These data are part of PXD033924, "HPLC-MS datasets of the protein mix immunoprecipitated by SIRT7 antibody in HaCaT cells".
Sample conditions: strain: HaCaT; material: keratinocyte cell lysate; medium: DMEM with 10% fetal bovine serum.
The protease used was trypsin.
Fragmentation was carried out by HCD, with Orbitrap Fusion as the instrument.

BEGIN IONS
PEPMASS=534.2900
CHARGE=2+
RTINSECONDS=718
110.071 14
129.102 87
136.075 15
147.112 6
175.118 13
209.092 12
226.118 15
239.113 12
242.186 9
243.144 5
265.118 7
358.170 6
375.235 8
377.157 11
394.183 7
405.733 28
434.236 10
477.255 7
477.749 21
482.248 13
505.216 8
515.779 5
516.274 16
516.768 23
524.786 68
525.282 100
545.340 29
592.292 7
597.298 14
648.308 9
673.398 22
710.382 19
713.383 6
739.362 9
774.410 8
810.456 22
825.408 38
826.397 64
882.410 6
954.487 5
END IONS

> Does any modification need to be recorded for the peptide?
Nope.

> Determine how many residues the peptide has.
Residue count: 9.

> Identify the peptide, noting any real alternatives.
IKSFTTNEK - 99%

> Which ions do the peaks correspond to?
147.11 -> y1 | 592.29 -> y5 | 739.36 -> y6 | 826.40 -> y7 | 954.49 -> y8 | 477.75 -> y8^2 | 242.19 -> b2 | 129.10 -> y1-H2O | 774.41 -> b7-H2O | 525.28 -> p-H2O^2

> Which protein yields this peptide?
Tripartite motif-containing protein 29 (TRIM29, Q14134), residues 299 to 307.

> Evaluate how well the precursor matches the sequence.
Error -0.4 ppm vs. calculated m/z 534.2902.

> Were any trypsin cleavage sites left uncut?
After K2; 1 in total.